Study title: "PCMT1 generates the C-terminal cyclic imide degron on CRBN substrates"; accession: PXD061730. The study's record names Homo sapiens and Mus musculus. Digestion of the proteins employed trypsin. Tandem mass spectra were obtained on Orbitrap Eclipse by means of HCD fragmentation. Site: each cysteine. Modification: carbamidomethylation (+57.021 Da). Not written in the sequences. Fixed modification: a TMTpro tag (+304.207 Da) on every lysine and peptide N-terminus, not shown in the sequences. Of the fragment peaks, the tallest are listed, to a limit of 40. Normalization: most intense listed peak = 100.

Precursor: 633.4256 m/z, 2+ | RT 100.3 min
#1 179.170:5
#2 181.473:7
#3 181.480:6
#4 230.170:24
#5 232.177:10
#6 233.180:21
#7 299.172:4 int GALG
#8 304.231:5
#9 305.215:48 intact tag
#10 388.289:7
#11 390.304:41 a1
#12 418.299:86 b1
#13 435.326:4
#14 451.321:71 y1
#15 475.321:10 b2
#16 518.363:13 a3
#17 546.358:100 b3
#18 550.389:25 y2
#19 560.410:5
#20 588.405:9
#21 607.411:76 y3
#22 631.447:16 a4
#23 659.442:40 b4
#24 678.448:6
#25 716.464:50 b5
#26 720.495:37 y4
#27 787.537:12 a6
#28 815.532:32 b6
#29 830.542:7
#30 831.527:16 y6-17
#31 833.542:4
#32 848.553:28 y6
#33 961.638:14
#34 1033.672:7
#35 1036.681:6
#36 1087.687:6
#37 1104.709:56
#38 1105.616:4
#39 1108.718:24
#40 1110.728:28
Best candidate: IGALGVK
How sure: 0.99
Could also be: nothing close
Molecular formula: C46[13C]14H106N10[15N]4O14
Intensity explained: 73%
Backbone bonds with an ion: 6 of 6
From protein: Uncharacterized protein KIAA1755 (KIAA1755, Q5JYT7)
Species: Homo sapiens
Neutral mass: 1264.837 Da
Residues the ladder does not order: none